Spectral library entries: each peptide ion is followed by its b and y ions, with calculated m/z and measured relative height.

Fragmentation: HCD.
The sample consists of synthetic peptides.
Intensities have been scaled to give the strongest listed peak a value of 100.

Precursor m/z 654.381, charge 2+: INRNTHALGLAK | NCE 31
	m/z = 147.11 | abundance = 35 | id = y1
	m/z = 218.15 | abundance = 27 | id = y2
	m/z = 228.13 | abundance = 1 | id = b2
	m/z = 331.23 | abundance = 5 | id = y3
	m/z = 368.70 | abundance = 16 | id = b6²⁺
	m/z = 384.24 | abundance = 3 | id = b3
	m/z = 388.26 | abundance = 25 | id = y4
	m/z = 404.21 | abundance = 28 | id = b7²⁺
	m/z = 460.76 | abundance = 21 | id = b8²⁺
	m/z = 489.27 | abundance = 100 | id = b9²⁺
	m/z = 498.28 | abundance = 3 | id = b4
	m/z = 501.34 | abundance = 13 | id = y5
	m/z = 545.81 | abundance = 45 | id = b10²⁺
	m/z = 572.38 | abundance = 10 | id = y6
	m/z = 581.33 | abundance = 36 | id = b11²⁺
	m/z = 597.84 | abundance = 5 | id = y11²⁺
	m/z = 599.33 | abundance = 5 | id = b5
	m/z = 709.44 | abundance = 4 | id = y7
	m/z = 736.38 | abundance = 13 | id = b6
	m/z = 807.42 | abundance = 17 | id = b7
	m/z = 810.48 | abundance = 2 | id = y8
	m/z = 920.51 | abundance = 18 | id = b8
	m/z = 924.53 | abundance = 2 | id = y9
	m/z = 977.53 | abundance = 11 | id = b9
	m/z = 1090.61 | abundance = 16 | id = b10

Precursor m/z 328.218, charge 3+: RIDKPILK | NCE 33
	m/z = 147.11 | abundance = 69 | id = y1
	m/z = 187.14 | abundance = 15 | id = y3²⁺
	m/z = 235.67 | abundance = 23 | id = y4²⁺
	m/z = 260.20 | abundance = 66 | id = y2
	m/z = 270.19 | abundance = 23 | id = b2
	m/z = 305.69 | abundance = 19 | id = b5²⁺
	m/z = 373.28 | abundance = 18 | id = y3
	m/z = 385.22 | abundance = 100 | id = b3
	m/z = 470.33 | abundance = 21 | id = y4
	m/z = 513.31 | abundance = 58 | id = b4

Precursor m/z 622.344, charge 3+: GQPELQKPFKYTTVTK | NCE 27
	m/z = 147.11 | abundance = 3 | id = y1
	m/z = 186.09 | abundance = 27 | id = b2
	m/z = 248.16 | abundance = 4 | id = y2
	m/z = 283.14 | abundance = 1 | id = b3
	m/z = 347.23 | abundance = 1 | id = y3
	m/z = 420.74 | abundance = 1 | id = y7²⁺
	m/z = 448.28 | abundance = 1 | id = y4
	m/z = 525.27 | abundance = 1 | id = b5
	m/z = 542.81 | abundance = 1 | id = y9²⁺
	m/z = 549.32 | abundance = 1 | id = y5
	m/z = 606.85 | abundance = 2 | id = y10²⁺
	m/z = 658.85 | abundance = 1 | id = b11²⁺
	m/z = 670.88 | abundance = 2 | id = y11²⁺
	m/z = 709.38 | abundance = 1 | id = b12²⁺
	m/z = 712.39 | abundance = 2 | id = y6
	m/z = 727.42 | abundance = 10 | id = y12²⁺
	m/z = 791.95 | abundance = 6 | id = y13²⁺
	m/z = 840.47 | abundance = 100 | id = y14²⁺
	m/z = 840.48 | abundance = 100 | id = y7
	m/z = 987.55 | abundance = 1 | id = y8
	m/z = 1084.60 | abundance = 8 | id = y9
	m/z = 1212.70 | abundance = 1 | id = y10
	m/z = 1340.76 | abundance = 1 | id = y11
	m/z = 1453.84 | abundance = 1 | id = y12

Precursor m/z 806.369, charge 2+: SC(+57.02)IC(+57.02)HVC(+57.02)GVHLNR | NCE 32
	m/z = 175.12 | abundance = 27 | id = y1
	m/z = 248.07 | abundance = 76 | id = b2
	m/z = 289.16 | abundance = 20 | id = y2
	m/z = 361.15 | abundance = 22 | id = b3
	m/z = 402.25 | abundance = 21 | id = y3
	m/z = 428.22 | abundance = 2 | id = y7²⁺
	m/z = 521.18 | abundance = 11 | id = b4
	m/z = 539.30 | abundance = 42 | id = y4
	m/z = 546.28 | abundance = 30 | id = y9²⁺
	m/z = 605.75 | abundance = 4 | id = b10²⁺
	m/z = 626.30 | abundance = 31 | id = y10²⁺
	m/z = 638.37 | abundance = 6 | id = y5
	m/z = 658.24 | abundance = 33 | id = b5
	m/z = 662.29 | abundance = 2 | id = b11²⁺
	m/z = 682.84 | abundance = 18 | id = y11²⁺
	m/z = 695.39 | abundance = 33 | id = y6
	m/z = 719.31 | abundance = 3 | id = b12²⁺
	m/z = 757.31 | abundance = 28 | id = b6
	m/z = 762.85 | abundance = 6 | id = y12²⁺
	m/z = 855.43 | abundance = 100 | id = y7
	m/z = 917.34 | abundance = 8 | id = b7
	m/z = 954.49 | abundance = 67 | id = y8
	m/z = 974.36 | abundance = 6 | id = b8
	m/z = 1073.43 | abundance = 13 | id = b9
	m/z = 1091.55 | abundance = 52 | id = y9
	m/z = 1210.49 | abundance = 7 | id = b10
	m/z = 1251.58 | abundance = 36 | id = y10
	m/z = 1323.58 | abundance = 3 | id = b11
	m/z = 1364.67 | abundance = 10 | id = y11

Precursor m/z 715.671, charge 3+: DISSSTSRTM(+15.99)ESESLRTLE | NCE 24
	m/z = 148.06 | abundance = 5 | id = y1
	m/z = 229.12 | abundance = 26 | id = b2
	m/z = 261.14 | abundance = 1 | id = y2
	m/z = 316.15 | abundance = 8 | id = b3
	m/z = 403.18 | abundance = 1 | id = b4
	m/z = 490.21 | abundance = 1 | id = b5
	m/z = 518.29 | abundance = 1 | id = y4
	m/z = 591.26 | abundance = 1 | id = b6
	m/z = 631.38 | abundance = 2 | id = y5
	m/z = 649.78 | abundance = 1 | id = b12²⁺
	m/z = 656.31 | abundance = 1 | id = y11²⁺
	m/z = 718.41 | abundance = 5 | id = y6
	m/z = 734.36 | abundance = 3 | id = y12²⁺
	m/z = 777.88 | abundance = 8 | id = y13²⁺
	m/z = 828.40 | abundance = 15 | id = y14²⁺
	m/z = 834.40 | abundance = 1 | id = b8
	m/z = 847.45 | abundance = 2 | id = y7
	m/z = 871.91 | abundance = 23 | id = y15²⁺
	m/z = 892.41 | abundance = 2 | id = b16²⁺
	m/z = 915.43 | abundance = 23 | id = y16²⁺
	m/z = 934.48 | abundance = 3 | id = y8
	m/z = 935.44 | abundance = 2 | id = b9
	m/z = 942.93 | abundance = 1 | id = b17²⁺
	m/z = 958.95 | abundance = 100 | id = y17²⁺
	m/z = 999.48 | abundance = 5 | id = b18²⁺
	m/z = 1063.53 | abundance = 1 | id = y9

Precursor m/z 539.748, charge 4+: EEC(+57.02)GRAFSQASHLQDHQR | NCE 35
	m/z = 175.12 | abundance = 15 | id = y1
	m/z = 220.62 | abundance = 5 | id = y3²⁺
	m/z = 259.09 | abundance = 4 | id = b2
	m/z = 303.18 | abundance = 8 | id = y2
	m/z = 398.71 | abundance = 7 | id = y6²⁺
	m/z = 440.24 | abundance = 30 | id = y3
	m/z = 467.24 | abundance = 21 | id = y7²⁺
	m/z = 485.24 | abundance = 9 | id = y12³⁺
	m/z = 510.75 | abundance = 26 | id = y8²⁺
	m/z = 546.27 | abundance = 41 | id = y9²⁺
	m/z = 555.26 | abundance = 18 | id = y4
	m/z = 579.96 | abundance = 66 | id = y15³⁺
	m/z = 610.30 | abundance = 18 | id = y10²⁺
	m/z = 633.30 | abundance = 100 | id = y16³⁺
	m/z = 653.82 | abundance = 44 | id = y11²⁺
	m/z = 676.31 | abundance = 20 | id = y17³⁺
	m/z = 683.32 | abundance = 31 | id = y5
	m/z = 727.35 | abundance = 8 | id = y12²⁺
	m/z = 796.41 | abundance = 28 | id = y6
	m/z = 933.46 | abundance = 6 | id = y7

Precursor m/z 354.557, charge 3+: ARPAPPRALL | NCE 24
	m/z = 132.10 | abundance = 13 | id = y1
	m/z = 198.62 | abundance = 2 | id = b4²⁺
	m/z = 228.15 | abundance = 5 | id = b2
	m/z = 245.19 | abundance = 1 | id = y2
	m/z = 247.15 | abundance = 12 | id = b5²⁺
	m/z = 285.19 | abundance = 1 | id = y5²⁺
	m/z = 325.20 | abundance = 5 | id = b3
	m/z = 333.72 | abundance = 8 | id = y6²⁺
	m/z = 369.24 | abundance = 1 | id = y7²⁺
	m/z = 373.72 | abundance = 7 | id = b7²⁺
	m/z = 396.24 | abundance = 93 | id = b4
	m/z = 409.24 | abundance = 17 | id = b8²⁺
	m/z = 465.79 | abundance = 62 | id = b9²⁺
	m/z = 472.32 | abundance = 5 | id = y4
	m/z = 493.29 | abundance = 1 | id = b5
	m/z = 569.38 | abundance = 100 | id = y5
	m/z = 590.34 | abundance = 1 | id = b6
	m/z = 666.43 | abundance = 9 | id = y6